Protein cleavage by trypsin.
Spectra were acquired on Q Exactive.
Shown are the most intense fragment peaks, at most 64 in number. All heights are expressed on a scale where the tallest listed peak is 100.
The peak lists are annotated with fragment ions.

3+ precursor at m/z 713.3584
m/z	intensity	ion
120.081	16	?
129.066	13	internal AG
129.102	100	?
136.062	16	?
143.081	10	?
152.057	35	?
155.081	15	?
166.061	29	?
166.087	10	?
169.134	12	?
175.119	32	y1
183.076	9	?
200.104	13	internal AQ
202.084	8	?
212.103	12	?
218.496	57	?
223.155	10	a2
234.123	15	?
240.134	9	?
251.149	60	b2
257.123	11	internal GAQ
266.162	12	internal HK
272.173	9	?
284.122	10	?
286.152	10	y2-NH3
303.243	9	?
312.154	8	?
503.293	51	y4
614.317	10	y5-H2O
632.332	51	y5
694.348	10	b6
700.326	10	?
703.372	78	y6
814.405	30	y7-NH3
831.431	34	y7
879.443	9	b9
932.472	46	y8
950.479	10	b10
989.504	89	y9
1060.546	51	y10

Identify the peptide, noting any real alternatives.
* IHKDEAGAGAQAGTQAESLQR (0.99)